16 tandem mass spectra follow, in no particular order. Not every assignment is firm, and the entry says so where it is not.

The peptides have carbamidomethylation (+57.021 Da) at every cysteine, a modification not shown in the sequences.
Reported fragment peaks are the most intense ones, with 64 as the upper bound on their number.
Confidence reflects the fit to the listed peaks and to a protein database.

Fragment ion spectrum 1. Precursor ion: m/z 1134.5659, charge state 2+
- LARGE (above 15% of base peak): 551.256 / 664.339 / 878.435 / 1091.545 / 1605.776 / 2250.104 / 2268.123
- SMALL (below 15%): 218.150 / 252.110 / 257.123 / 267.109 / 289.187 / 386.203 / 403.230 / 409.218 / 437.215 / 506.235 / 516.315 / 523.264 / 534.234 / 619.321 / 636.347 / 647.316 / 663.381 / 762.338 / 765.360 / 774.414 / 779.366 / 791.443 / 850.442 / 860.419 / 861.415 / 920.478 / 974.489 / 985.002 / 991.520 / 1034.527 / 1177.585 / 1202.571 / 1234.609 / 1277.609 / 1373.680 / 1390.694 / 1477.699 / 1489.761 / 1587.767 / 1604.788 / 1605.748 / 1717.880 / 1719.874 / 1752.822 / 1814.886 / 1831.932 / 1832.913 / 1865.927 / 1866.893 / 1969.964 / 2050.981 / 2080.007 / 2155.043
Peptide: FFHKLM[+15.9949]RDEGLVGSDEPFK
Match confidence: 60%
Assigned peaks:
m/z 779.366: y7
m/z 878.435: y8
m/z 991.520: y9
m/z 1177.585: y11
m/z 1091.545: b8
m/z 1277.609: b10
m/z 1390.694: b11
m/z 1489.761: b12
m/z 762.338: y7-NH3
m/z 860.419: y8-H2O
m/z 861.415: y8-NH3
m/z 974.489: y9-NH3
m/z 1202.571: b9-H2O
m/z 1373.680: b11-NH3
m/z 2268.123: p

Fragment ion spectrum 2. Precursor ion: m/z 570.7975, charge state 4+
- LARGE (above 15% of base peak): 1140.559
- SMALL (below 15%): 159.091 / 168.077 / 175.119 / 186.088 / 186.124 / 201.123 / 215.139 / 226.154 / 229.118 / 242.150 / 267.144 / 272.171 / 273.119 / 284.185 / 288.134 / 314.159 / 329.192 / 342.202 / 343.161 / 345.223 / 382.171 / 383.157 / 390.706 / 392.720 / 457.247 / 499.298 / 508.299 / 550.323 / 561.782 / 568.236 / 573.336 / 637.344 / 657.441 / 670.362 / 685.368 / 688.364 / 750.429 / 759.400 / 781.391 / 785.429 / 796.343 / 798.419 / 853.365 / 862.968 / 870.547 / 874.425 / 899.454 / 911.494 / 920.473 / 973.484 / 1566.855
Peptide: VENVDSAPVHSLGPQLEVHPR
Match confidence: 90%
Error: -2.2 ppm
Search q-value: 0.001
Protein's organism: Pseudomonas aeruginosa
Assigned peaks:
m/z 175.119: y1
m/z 272.171: y2
m/z 508.299: y4
m/z 637.344: y5
m/z 750.429: y6
m/z 573.336: y10^2+
m/z 685.368: y12^2+
m/z 457.247: y12^3+
m/z 229.118: b2
m/z 343.161: b3
m/z 201.123: a2

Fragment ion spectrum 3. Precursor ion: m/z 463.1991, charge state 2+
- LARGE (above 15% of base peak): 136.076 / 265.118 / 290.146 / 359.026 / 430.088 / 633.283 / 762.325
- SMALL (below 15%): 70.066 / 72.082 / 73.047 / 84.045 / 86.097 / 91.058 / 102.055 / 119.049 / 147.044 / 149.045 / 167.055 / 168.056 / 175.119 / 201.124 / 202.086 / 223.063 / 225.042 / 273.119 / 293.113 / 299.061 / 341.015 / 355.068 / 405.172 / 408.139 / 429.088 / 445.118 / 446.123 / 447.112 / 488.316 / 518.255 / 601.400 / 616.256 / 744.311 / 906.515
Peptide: YEDLDDR
Match confidence: 99%
Error: +1.2 ppm
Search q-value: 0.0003
Protein's organism: Pseudomonas aeruginosa
Assigned peaks:
m/z 175.119: y1
m/z 290.146: y2
m/z 405.172: y3
m/z 518.255: y4
m/z 633.283: y5
m/z 762.325: y6
m/z 293.113: b2
m/z 408.139: b3
m/z 273.119: y2-NH3
m/z 616.256: y5-NH3
m/z 744.311: y6-H2O
m/z 265.118: a2
m/z 84.045: E-H2O immonium
m/z 86.097: L/I immonium
m/z 102.055: E immonium
m/z 136.076: Y immonium

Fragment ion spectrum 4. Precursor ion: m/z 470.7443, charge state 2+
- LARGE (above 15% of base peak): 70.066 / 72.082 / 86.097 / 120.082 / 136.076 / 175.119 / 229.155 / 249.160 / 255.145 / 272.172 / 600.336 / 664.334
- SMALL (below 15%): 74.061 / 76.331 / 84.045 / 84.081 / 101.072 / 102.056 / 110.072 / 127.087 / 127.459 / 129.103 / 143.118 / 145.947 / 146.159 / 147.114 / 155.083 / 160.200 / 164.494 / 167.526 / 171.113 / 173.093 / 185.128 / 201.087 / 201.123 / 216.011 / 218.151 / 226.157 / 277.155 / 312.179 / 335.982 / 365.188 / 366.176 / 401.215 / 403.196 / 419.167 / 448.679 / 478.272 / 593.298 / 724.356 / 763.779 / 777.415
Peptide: YLADLM[+15.9949]AK
Match confidence: 99%
Error: +0.5 ppm
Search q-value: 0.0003
Protein's organism: Pseudomonas aeruginosa
Assigned peaks:
m/z 147.114: y1
m/z 218.151: y2
m/z 365.188: y3
m/z 478.272: y4
m/z 593.298: y5
m/z 664.334: y6
m/z 777.415: y7
m/z 277.155: b2
m/z 129.103: y1-H2O
m/z 201.123: y2-NH3
m/z 600.336: y6-CH4SO
m/z 249.160: a2
m/z 185.128: int LA
m/z 84.081: K-NH3 immonium
m/z 86.097: L/I immonium
m/z 136.076: Y immonium

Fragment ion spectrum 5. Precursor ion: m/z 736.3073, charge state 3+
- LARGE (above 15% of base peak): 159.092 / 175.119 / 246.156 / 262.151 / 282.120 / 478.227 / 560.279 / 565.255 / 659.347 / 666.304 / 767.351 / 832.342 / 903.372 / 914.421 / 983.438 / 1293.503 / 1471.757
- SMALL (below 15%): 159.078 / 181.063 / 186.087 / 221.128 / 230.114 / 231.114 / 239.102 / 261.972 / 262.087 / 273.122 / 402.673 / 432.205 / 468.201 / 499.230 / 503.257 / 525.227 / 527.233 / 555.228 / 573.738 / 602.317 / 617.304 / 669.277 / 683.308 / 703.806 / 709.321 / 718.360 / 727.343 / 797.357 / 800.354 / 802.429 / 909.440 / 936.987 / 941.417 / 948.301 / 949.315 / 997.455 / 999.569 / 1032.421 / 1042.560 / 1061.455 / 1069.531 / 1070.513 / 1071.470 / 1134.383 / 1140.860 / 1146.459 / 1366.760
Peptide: SGHWSNYAENM[+15.9949]FTTSSESR
Match confidence: 99%
Error: -0.9 ppm
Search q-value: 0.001
Protein's organism: Pseudomonas aeruginosa
Assigned peaks:
m/z 175.119: y1
m/z 262.151: y2
m/z 478.227: y4
m/z 565.255: y5
m/z 666.304: y6
m/z 767.351: y7
m/z 914.421: y8
m/z 1061.455: y9
m/z 282.120: b3
m/z 468.201: b4
m/z 555.228: b5
m/z 669.277: b6
m/z 832.342: b7
m/z 903.372: b8
m/z 1032.421: b9
m/z 1146.459: b10
m/z 573.738: b10^2+
m/z 1293.503: b11
m/z 997.455: y9-CH4SO
m/z 527.233: a5
m/z 262.087: int NM[+15.9949]
m/z 159.092: W immonium

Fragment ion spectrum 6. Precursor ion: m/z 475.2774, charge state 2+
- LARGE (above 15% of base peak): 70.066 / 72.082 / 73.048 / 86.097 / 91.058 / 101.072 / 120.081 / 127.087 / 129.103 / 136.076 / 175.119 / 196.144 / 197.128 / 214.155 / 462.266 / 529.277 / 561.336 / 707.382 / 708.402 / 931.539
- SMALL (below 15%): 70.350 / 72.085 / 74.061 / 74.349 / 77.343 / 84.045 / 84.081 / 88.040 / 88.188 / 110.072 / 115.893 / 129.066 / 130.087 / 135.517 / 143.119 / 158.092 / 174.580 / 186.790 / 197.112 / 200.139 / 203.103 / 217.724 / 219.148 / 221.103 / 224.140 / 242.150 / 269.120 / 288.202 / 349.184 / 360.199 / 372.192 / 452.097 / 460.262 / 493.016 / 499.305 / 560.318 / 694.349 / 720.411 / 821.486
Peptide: QLFVISSR
Match confidence: 99%
Error: +1.0 ppm
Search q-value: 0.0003
Protein's organism: Pseudomonas aeruginosa
Assigned peaks:
m/z 175.119: y1
m/z 349.184: y3
m/z 462.266: y4
m/z 561.336: y5
m/z 708.402: y6
m/z 821.486: y7
m/z 242.150: b2
m/z 158.092: y1-NH3
m/z 224.140: b2-H2O
m/z 372.192: b3-NH3
m/z 101.072: a1
m/z 214.155: a2
m/z 72.082: V immonium
m/z 84.045: Q-NH3 immonium
m/z 86.097: L/I immonium
m/z 120.081: F immonium

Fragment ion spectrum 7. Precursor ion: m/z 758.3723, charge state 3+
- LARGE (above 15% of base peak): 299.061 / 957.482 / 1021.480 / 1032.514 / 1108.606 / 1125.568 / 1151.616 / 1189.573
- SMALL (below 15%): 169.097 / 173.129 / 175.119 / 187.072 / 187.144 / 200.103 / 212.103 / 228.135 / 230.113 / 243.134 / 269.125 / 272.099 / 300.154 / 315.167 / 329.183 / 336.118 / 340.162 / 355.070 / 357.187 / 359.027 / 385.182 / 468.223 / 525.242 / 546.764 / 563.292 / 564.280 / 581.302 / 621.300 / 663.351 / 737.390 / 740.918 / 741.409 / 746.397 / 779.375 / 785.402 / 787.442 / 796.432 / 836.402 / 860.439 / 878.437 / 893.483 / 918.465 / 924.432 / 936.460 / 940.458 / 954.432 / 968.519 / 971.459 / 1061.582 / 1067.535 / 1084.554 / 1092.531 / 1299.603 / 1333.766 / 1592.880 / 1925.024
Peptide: GELFGPGNAQLPAPNM[+15.9949]LM[+15.9949]IDR
Match confidence: 90%
Error: -1.3 ppm
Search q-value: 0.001
Protein's organism: Pseudomonas aeruginosa
Assigned peaks:
m/z 175.119: y1
m/z 663.351: y5
m/z 924.432: y7
m/z 1021.480: y8
m/z 1092.531: y9
m/z 546.764: y9^2+
m/z 1189.573: y10
m/z 187.072: b2
m/z 300.154: b3
m/z 971.459: b10
m/z 1084.554: b11
m/z 957.482: y8-CH4SO
m/z 1125.568: y10-CH4SO
m/z 954.432: b10-NH3
m/z 212.103: int GPG
m/z 269.125: int PGN
m/z 340.162: int PGNA
m/z 468.223: int PGNAQ
m/z 581.302: int PGNAQL

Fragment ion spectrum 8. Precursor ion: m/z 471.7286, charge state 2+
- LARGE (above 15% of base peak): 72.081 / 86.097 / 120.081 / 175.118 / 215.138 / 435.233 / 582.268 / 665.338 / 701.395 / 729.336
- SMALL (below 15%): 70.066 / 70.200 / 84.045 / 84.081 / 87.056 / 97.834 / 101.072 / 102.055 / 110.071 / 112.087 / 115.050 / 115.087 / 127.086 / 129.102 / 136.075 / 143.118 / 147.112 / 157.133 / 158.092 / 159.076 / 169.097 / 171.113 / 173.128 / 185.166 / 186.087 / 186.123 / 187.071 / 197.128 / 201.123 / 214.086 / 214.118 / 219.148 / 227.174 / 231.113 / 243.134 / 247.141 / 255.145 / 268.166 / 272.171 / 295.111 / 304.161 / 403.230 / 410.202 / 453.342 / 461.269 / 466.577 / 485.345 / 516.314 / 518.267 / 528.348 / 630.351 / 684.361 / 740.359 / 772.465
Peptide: GGVFM[+15.9949]YPR
Match confidence: 99%
Error: -0.3 ppm
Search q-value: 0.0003
Protein's organism: Pseudomonas aeruginosa
Assigned peaks:
m/z 175.118: y1
m/z 272.171: y2
m/z 435.233: y3
m/z 582.268: y4
m/z 729.336: y5
m/z 115.050: b2
m/z 214.118: b3
m/z 158.092: y1-NH3
m/z 255.145: y2-NH3
m/z 518.267: y4-CH4SO
m/z 665.338: y5-CH4SO
m/z 87.056: a2
m/z 186.123: a3
m/z 219.148: int VF-CO
m/z 247.141: int VF
m/z 295.111: int FM[+15.9949]
m/z 70.066: P immonium
m/z 72.081: V immonium
m/z 112.087: R-NH3 immonium
m/z 120.081: F immonium
m/z 136.075: Y immonium

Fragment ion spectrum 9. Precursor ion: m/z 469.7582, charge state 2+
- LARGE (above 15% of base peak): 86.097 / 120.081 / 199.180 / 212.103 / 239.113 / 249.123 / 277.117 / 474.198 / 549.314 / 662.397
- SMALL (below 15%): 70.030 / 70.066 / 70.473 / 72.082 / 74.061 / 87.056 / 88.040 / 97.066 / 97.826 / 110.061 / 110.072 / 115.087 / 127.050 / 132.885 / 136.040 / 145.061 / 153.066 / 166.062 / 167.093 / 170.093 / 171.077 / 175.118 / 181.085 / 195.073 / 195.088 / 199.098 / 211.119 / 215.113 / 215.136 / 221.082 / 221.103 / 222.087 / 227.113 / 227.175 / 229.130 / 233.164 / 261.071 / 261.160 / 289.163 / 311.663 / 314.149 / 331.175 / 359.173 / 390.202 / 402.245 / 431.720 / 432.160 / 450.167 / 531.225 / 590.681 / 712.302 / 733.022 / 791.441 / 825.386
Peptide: FELFIGGR
Match confidence: 99%
Error: -0.3 ppm
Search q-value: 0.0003
Protein's organism: Pseudomonas aeruginosa
Assigned peaks:
m/z 175.118: y1
m/z 289.163: y3
m/z 402.245: y4
m/z 549.314: y5
m/z 662.397: y6
m/z 791.441: y7
m/z 277.117: b2
m/z 390.202: b3
m/z 215.113: y2-NH3
m/z 249.123: a2
m/z 233.164: int LF-CO
m/z 261.160: int LF
m/z 86.097: L/I immonium
m/z 120.081: F immonium

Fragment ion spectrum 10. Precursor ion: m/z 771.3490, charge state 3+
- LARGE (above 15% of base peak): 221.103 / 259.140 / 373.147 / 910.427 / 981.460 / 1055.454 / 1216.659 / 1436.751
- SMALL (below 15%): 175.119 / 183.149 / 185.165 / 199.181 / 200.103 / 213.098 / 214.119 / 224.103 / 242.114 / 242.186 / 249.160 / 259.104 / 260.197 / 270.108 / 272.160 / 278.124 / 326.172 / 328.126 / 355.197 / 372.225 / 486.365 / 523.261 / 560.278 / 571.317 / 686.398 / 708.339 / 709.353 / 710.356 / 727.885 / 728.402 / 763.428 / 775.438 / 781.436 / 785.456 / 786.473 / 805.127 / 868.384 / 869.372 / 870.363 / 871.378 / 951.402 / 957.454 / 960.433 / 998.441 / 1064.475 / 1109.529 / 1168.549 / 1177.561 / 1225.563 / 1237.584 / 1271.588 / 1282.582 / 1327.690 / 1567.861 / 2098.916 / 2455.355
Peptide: GDPLDTETM[+15.9949]VGAQASQQQYEK
Match confidence: 90%
Error: -1.0 ppm
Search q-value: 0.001
Assigned peaks:
m/z 910.427: y7
m/z 981.460: y8
m/z 1109.529: y9
m/z 1237.584: y11
m/z 270.108: b3
m/z 242.114: a3

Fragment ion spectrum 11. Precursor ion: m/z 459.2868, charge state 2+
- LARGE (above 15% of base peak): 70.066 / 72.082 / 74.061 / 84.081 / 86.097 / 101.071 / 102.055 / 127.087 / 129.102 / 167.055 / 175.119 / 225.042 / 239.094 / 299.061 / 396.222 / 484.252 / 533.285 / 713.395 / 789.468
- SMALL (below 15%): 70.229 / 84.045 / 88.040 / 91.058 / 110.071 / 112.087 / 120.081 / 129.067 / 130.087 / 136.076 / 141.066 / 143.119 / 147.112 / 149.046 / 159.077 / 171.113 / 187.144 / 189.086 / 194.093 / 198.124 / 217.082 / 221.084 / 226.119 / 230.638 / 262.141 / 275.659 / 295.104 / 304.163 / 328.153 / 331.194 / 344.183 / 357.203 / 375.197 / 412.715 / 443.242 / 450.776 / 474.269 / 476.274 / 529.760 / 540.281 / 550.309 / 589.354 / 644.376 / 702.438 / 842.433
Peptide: KSILTIDK
Match confidence: 90%
Error: -0.3 ppm
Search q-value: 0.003
Assigned peaks:
m/z 147.112: y1
m/z 262.141: y2
m/z 476.274: y4
m/z 589.354: y5
m/z 702.438: y6
m/z 789.468: y7
m/z 129.102: y1-H2O
m/z 130.087: y1-NH3
m/z 198.124: b2-H2O
m/z 450.776: p-NH3^2+
m/z 74.061: T immonium
m/z 84.081: K-NH3 immonium
m/z 86.097: L/I immonium
m/z 88.040: D immonium

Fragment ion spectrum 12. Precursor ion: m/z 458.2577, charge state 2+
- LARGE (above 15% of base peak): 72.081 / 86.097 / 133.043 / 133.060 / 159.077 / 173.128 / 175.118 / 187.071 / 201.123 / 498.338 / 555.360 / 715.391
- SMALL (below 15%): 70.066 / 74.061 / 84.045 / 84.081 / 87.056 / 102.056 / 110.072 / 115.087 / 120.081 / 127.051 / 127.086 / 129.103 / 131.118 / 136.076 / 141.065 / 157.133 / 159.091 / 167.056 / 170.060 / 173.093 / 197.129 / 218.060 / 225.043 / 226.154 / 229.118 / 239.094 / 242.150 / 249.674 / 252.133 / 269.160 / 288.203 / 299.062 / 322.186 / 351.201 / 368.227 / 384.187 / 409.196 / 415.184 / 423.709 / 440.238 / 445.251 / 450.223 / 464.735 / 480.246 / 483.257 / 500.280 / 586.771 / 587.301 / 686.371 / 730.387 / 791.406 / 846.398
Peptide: SLCGPLIR
Match confidence: 98%
Error: +0.1 ppm
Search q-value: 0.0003
Protein's organism: Pseudomonas aeruginosa
Assigned peaks:
m/z 175.118: y1
m/z 288.203: y2
m/z 498.338: y4
m/z 249.674: y4^2+
m/z 555.360: y5
m/z 715.391: y6
m/z 201.123: b2
m/z 173.128: a2
m/z 218.060: int CG
m/z 70.066: P immonium
m/z 86.097: L/I immonium
m/z 133.043: C(cam) immonium

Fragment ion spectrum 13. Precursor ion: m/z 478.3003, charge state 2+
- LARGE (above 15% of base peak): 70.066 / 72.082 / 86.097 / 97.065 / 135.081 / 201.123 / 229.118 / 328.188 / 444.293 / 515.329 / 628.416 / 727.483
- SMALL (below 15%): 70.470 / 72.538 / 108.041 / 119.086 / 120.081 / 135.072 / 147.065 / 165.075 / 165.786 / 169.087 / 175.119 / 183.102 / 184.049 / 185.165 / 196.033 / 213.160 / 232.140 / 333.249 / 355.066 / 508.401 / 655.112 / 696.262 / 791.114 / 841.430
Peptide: DIVLAVIGR
Match confidence: 99%
Error: -0.2 ppm
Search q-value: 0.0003
Protein's organism: Pseudomonas aeruginosa
Assigned peaks:
m/z 175.119: y1
m/z 232.140: y2
m/z 444.293: y4
m/z 515.329: y5
m/z 628.416: y6
m/z 727.483: y7
m/z 229.118: b2
m/z 328.188: b3
m/z 201.123: a2
m/z 185.165: int IV-CO
m/z 213.160: int IV
m/z 72.082: V immonium
m/z 86.097: L/I immonium

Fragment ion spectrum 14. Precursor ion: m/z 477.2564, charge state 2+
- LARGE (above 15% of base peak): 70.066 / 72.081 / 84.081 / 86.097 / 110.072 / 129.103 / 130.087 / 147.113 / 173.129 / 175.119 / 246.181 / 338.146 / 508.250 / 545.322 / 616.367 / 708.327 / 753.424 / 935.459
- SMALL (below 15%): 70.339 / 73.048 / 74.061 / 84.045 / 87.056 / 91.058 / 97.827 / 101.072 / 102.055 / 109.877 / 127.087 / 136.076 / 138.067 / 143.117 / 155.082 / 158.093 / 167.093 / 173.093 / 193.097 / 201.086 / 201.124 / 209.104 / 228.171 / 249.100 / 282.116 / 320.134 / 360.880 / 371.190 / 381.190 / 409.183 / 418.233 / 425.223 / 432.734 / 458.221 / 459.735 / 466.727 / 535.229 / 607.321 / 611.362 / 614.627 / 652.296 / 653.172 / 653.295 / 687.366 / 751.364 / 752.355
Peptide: AEHAGLEVK
Match confidence: 99%
Error: +0.5 ppm
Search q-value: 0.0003
Protein's organism: Pseudomonas aeruginosa
Assigned peaks:
m/z 147.113: y1
m/z 246.181: y2
m/z 616.367: y6
m/z 753.424: y7
m/z 201.086: b2
m/z 338.146: b3
m/z 409.183: b4
m/z 708.327: b7
m/z 129.103: y1-H2O
m/z 130.087: y1-NH3
m/z 228.171: y2-H2O
m/z 432.734: y8-H2O^2+
m/z 320.134: b3-H2O
m/z 173.093: a2
m/z 381.190: a4
m/z 209.104: int HA
m/z 371.190: int AGLE
m/z 72.081: V immonium
m/z 84.045: E-H2O immonium
m/z 84.081: K-NH3 immonium
m/z 86.097: L/I immonium
m/z 102.055: E immonium
m/z 110.072: H immonium

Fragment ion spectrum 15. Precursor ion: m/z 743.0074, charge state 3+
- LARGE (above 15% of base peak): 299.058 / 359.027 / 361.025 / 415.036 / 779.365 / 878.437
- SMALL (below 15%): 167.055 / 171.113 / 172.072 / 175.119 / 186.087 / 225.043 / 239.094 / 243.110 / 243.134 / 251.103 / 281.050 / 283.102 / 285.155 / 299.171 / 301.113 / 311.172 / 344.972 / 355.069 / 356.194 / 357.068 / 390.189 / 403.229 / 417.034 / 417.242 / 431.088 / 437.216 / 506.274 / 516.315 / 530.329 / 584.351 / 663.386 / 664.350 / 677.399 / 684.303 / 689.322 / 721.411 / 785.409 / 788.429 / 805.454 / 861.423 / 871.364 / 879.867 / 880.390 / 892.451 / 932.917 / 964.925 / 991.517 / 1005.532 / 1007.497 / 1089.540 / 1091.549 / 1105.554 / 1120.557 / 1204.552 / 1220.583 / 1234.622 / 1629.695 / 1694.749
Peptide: IGQGIEFDYCCVHAALAM[+15.9949]R
Match confidence: 90%
Error: -0.7 ppm
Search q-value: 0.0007
Protein's organism: Pseudomonas aeruginosa
Assigned peaks:
m/z 175.119: y1
m/z 506.274: y4
m/z 785.409: y7
m/z 684.303: y11^2+
m/z 1629.695: y13
m/z 879.867: y14^2+
m/z 964.925: y16^2+
m/z 171.113: b2
m/z 299.171: b3
m/z 356.194: b4
m/z 584.351: y6-CH4SO
m/z 721.411: y7-CH4SO
m/z 1694.749: y14-CH4SO
m/z 871.364: y14-NH3^2+

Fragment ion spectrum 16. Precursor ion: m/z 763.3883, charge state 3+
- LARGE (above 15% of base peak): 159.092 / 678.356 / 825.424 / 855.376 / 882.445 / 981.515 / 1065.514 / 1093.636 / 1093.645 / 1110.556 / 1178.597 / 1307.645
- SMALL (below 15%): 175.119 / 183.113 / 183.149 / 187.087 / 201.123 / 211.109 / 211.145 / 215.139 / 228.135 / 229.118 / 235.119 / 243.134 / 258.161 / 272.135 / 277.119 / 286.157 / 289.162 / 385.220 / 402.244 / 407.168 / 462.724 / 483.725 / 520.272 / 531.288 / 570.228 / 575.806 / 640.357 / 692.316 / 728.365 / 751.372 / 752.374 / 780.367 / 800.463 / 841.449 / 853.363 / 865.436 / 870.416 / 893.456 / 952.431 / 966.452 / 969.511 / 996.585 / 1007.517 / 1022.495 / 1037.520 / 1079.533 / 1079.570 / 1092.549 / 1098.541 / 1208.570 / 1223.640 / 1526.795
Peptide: VWPHGDYPLIEVGFFELNR
Match confidence: 99%
Error: +0.2 ppm
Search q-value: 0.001
Protein's organism: Pseudomonas aeruginosa
Assigned peaks:
m/z 175.119: y1
m/z 289.162: y2
m/z 402.244: y3
m/z 531.288: y4
m/z 678.356: y5
m/z 825.424: y6
m/z 882.445: y7
m/z 981.515: y8
m/z 1110.556: y9
m/z 1223.640: y10
m/z 286.157: b2
m/z 692.316: b6
m/z 855.376: b7
m/z 952.431: b8
m/z 1065.514: b9
m/z 1178.597: b10
m/z 1307.645: b11
m/z 272.135: y2-NH3
m/z 385.220: y3-NH3
m/z 1092.549: y9-H2O
m/z 258.161: a2
m/z 1037.520: a9
m/z 183.149: int PL-CO
m/z 201.123: int EV-CO
m/z 211.109: int EV-H2O
m/z 211.145: int PL
m/z 215.139: int IE-CO
m/z 228.135: int LN
m/z 229.118: int EV
m/z 235.119: int PH
m/z 243.134: int IE
m/z 277.119: int FE
m/z 407.168: int PHGD
m/z 570.228: int PHGDY
m/z 159.092: W immonium

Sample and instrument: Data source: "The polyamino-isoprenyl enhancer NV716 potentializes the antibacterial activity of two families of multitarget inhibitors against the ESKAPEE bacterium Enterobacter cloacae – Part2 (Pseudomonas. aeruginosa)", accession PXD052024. Organism: Pseudomonas aeruginosa BWHPSA046. Target proteins of the cyclophostin/cyclipostin analog inhibitor probe CyC32yne were captured from a total lysate of Pseudomonas aeruginosa PAO1 by click-chemistry activity-based protein profiling. Probe-treated lysate was compared with a DMSO control lysate by label-free proteomics. Enzymatic digestion was performed using trypsin. The instrument used was Q Exactive Plus. Multiply charged fragments may be listed at their singly charged m/z, since the data were charge-deconvoluted.